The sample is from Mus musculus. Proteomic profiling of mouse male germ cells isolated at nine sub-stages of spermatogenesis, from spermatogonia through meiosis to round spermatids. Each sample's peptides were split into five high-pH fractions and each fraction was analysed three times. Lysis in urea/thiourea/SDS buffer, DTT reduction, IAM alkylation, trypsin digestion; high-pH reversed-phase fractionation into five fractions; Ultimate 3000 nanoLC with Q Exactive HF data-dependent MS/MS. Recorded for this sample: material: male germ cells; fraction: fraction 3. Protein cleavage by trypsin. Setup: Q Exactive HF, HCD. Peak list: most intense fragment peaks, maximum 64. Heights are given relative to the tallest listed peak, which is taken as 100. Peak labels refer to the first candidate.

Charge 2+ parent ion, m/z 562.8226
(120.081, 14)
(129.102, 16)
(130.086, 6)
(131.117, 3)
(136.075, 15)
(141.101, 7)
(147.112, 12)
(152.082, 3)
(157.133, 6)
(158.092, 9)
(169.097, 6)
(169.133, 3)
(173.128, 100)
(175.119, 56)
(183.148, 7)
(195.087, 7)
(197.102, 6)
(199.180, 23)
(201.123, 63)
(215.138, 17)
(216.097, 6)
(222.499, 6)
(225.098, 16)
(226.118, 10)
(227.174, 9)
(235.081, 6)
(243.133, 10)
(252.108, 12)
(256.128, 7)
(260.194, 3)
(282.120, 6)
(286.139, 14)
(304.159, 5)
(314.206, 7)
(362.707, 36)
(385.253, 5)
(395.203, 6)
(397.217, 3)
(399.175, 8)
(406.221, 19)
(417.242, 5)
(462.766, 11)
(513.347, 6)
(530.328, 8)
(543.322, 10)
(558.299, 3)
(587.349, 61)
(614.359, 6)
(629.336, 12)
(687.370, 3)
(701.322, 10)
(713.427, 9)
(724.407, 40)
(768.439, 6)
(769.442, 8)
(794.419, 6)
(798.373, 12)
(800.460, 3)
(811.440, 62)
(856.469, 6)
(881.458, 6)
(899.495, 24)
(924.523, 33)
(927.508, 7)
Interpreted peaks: 175.12: y1 +R; 304.16: y2 +E; 417.24: y3 +L; 530.33: y4 +L; 587.35: y5 +G; 724.41: y6 +H; 362.71: y6^2; 811.44: y7 +S; 406.22: y7^2; 924.52: y8 +L; 462.77: y8^2; 201.12: b2 +SL; 314.21: b3 +L; 158.09: y1-NH3; 794.42: y7-NH3; 397.22: y7-H2O^2; 173.13: a2; 195.09: HG internal; 197.10: SH-CO internal; 199.18: LL-CO internal; 215.14: LE-CO internal; 225.10: SH internal; 227.17: LL internal; 243.13: LE internal; 282.12: SHG internal; 395.20: LSHG internal
Candidate peptides:
1. SLLSHGLLER - secure
PTMs: none
Molecular formula: C49H85N15O15
Share of listed intensity explained: 67%
Cleavages seen: 8 of 9
Source protein: RRM domain-containing protein (Hnrnpll, Q3UXJ3)
Species: Mus musculus